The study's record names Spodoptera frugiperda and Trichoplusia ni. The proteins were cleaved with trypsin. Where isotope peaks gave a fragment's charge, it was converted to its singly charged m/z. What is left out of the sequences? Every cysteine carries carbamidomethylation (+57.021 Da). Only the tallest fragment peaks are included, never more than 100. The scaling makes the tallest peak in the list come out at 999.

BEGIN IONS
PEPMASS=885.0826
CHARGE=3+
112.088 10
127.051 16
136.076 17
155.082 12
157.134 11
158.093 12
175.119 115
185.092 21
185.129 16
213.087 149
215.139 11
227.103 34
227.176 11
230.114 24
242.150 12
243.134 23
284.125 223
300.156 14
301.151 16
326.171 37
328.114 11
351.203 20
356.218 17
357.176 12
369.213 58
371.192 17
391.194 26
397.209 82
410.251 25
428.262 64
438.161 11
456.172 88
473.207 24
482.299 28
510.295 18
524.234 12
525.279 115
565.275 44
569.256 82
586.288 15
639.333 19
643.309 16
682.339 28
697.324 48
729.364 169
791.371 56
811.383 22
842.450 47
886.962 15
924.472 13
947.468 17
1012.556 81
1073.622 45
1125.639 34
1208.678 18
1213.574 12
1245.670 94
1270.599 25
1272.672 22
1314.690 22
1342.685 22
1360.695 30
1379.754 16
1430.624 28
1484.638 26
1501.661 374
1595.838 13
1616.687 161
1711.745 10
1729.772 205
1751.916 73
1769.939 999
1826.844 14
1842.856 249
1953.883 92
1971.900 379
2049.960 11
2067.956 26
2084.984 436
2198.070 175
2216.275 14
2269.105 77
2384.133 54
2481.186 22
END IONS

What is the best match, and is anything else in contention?
GDPDALLELLDACGHERPEASTMR (prob. 99%)

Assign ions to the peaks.
112.088	immonium R-NH3
157.134	int AL-CO
158.093	y1-NH3
175.119	y1
185.092	int DP-CO
185.129	int AL
213.087	int DP
215.139	int LE-CO
227.103	int PE
227.176	int LL
243.134	int LE
284.125	int PDA
300.156	int DAL
328.114	int DPD
356.218	int LLE
397.209	int PDAL
438.161	b5-H2O
456.172	b5
510.295	int PDALL
565.275	y5
569.256	b6
639.333	int PDALLE
682.339	b7
791.371	y7
811.383	b8
924.472	b9
947.468	y8
1213.574	y10
1270.599	y11
1430.624	y12
1484.638	y13-NH3
1501.661	y13
1616.687	y14
1729.772	y15
1842.856	y16
1953.883	y17-H2O
1971.900	y17
2067.956	y18-NH3
2084.984	y18
2198.070	y19
2269.105	y20
2384.133	y21
2481.186	y22

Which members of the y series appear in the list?
y1, y5, y7, y8, y10, y11, y12, y13, y14, y15, y16, y17, y18, y19, y20, y21 and y22.

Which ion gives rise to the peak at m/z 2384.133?
It is y21 at m/z 2384.133: the last 21 residues (DALLELLDACGHERPEASTMR), charge 1+.